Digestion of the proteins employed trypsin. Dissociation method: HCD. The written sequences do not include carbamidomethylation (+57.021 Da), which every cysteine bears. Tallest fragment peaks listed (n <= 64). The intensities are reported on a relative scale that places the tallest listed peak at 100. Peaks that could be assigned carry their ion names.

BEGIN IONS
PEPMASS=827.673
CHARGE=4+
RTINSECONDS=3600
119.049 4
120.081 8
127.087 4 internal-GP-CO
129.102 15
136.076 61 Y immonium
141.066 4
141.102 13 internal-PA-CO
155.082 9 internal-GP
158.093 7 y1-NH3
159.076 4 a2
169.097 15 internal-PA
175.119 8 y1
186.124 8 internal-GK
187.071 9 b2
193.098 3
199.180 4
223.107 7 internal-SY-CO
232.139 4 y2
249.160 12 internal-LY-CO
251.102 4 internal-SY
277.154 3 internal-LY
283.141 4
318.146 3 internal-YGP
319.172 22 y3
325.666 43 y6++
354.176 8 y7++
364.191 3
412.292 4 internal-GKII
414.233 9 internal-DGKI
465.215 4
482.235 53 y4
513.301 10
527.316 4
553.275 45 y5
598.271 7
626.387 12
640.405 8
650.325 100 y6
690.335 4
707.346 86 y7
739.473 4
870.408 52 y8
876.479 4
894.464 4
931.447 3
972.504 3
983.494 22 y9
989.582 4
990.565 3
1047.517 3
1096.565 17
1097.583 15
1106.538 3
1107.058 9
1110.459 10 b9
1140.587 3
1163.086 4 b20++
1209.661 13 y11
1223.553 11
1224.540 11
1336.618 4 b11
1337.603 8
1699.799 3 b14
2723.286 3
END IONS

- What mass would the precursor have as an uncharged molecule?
  3306.663 Da, from (m/z − 1.00728) × 4.

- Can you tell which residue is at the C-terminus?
  Arginine [R].

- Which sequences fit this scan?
    GEMTDLYHYIISYIVDGKIIIYGPAYSGR (99%)

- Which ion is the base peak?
  Peak m/z 650.325 -> y6: the last 6 residues (PAYSGR), charge 1+.

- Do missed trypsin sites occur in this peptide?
  Cleavage was missed after K18, for a total of 1.

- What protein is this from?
  Pregnancy-specific beta-1-glycoprotein 9 (PSG9, Q00887), residues 70 to 98.

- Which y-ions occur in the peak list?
  y1, y2, y3, y4, y5, y6, y7, y8, y9 and y11.